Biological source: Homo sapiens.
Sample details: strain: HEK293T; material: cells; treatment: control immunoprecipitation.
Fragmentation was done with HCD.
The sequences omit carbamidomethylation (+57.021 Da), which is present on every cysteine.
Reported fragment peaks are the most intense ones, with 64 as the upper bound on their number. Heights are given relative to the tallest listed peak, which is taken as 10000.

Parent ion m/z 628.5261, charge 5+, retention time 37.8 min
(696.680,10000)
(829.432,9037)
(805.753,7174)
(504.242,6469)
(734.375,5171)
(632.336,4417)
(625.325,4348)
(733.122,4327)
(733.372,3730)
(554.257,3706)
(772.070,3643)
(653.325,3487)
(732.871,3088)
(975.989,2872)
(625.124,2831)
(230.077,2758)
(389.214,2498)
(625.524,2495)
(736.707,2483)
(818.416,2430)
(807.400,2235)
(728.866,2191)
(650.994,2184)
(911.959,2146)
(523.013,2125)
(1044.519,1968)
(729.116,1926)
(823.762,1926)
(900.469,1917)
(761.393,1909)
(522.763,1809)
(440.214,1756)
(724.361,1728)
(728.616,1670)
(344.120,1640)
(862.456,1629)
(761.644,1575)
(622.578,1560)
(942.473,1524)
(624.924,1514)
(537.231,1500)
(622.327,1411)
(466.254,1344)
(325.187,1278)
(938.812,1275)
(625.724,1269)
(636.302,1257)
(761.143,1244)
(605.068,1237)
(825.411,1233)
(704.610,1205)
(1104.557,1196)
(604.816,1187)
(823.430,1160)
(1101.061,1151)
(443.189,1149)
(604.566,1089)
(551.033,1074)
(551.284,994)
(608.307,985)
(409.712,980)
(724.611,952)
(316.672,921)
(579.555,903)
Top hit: PLNDNVATLLHQSSDRFVAELWKDVDR
Probability correct: 99%
Mods: none
Formula: C138H216N40O44
Monoisotopic mass: 3137.5894 Da
Precursor error: +1.5 ppm
Explained intensity: 72%
Bond coverage: 15 of 26
Source protein: Myosin-10 (MYH10, P35580)
Location: 598-624
Organism: Homo sapiens
Peak annotations: 696.680 -> y17 3+; 829.432 -> y21 3+; 805.753 -> y20 3+; 504.242 -> y4; 734.375 -> y18 3+; 632.336 -> y5; 625.325 -> precursor-NH3 5+ M+1; 554.257 -> b5; 772.070 -> y19 3+; 653.325 -> b6; 975.989 -> y16 2+; 625.124 -> precursor-NH3 5+; 230.077 -> int(ND); 389.214 -> y3; 625.524 -> precursor-NH3 5+ M+2; 736.707 -> b20 3+; 818.416 -> y6; 807.400 -> b8-H2O; 650.994 -> y16 3+; 911.959 -> y15 2+; 1044.519 -> y17 2+; 900.469 -> y23 3+; 440.214 -> b4; 724.361 -> b7; 344.120 -> int(NDN); 862.456 -> y22 3+; 624.924 -> precursor-H2O 5+; 537.231 -> b5-NH3; 466.254 -> y7 2+; 325.187 -> b3; 938.812 -> y24 3+; 625.724 -> precursor-NH3 5+ M+3; 636.302 -> b6-NH3; 825.411 -> b8; 1104.557 -> b20 2+; 1101.061 -> y18 2+; 443.189 -> int(NDNV); 608.307 -> y15 3+; 409.712 -> y6 2+; 316.672 -> y5 2+